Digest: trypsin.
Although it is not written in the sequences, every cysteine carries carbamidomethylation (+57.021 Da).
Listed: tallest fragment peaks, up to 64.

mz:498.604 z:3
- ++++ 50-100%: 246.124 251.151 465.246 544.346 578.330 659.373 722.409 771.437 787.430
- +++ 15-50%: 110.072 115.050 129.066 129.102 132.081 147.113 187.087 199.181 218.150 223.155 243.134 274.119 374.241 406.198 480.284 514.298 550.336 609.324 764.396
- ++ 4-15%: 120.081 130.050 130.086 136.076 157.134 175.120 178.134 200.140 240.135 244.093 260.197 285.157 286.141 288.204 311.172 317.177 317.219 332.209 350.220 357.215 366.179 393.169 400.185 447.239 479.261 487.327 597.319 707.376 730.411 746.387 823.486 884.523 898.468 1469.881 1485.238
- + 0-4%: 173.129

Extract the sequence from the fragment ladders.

A precursor at m/z 498.604 with charge 3+ means a neutral mass of 1492.790 Da.

Reading from the C-terminal end, the y series starts at water plus a proton (19.018):
y1 147.113: +128.095 = K
y2 260.197: +113.084 = L/I
y3 374.241: +114.044 = N
y4 487.327: +113.086 = L/I
y5 544.346: +57.019 = G
y6 659.373: +115.027 = D
y7 730.411: +71.038 = A
y8 787.430: +57.019 = G
Last y ion to MH+: 706.37 = an unresolved gap

b series from the N-terminal end, starting value H+ (1.007):
b2 251.151: +250.144 = possibly H + L/I (order not shown)
b3 350.220: +99.069 = V
b4 465.246: +115.026 = D
b5 578.330: +113.084 = L/I
b6 707.376: +129.046 = E
b7 764.396: +57.020 = G

What the steps support is <250.144>VDLEGADGLNLK; they leave the rest open. Read L as L or I.

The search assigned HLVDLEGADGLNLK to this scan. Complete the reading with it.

HL accounts for the 250.144 gap (calc. 250.143).
Peptide mass: 1492.789 Da (calculated).

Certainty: 99%
Fragment annotation:
110.072 imm(H)
129.066 int GA
129.102 y1-18
130.086 y1-17
147.113 y1
223.155 a2
243.134 int LE
244.093 int GAD
251.151 b2
260.197 y2
285.157 int GLN
286.141 int DGL
332.209 b3-18
350.220 b3
357.215 y3-17
374.241 y3
400.185 int DGLN
447.239 b4-18
465.246 b4
487.327 y4
544.346 y5
550.336 a5
578.330 b5
659.373 y6
707.376 b6
730.411 y7
746.387 b7-18
764.396 b7
787.430 y8
898.468 y9-18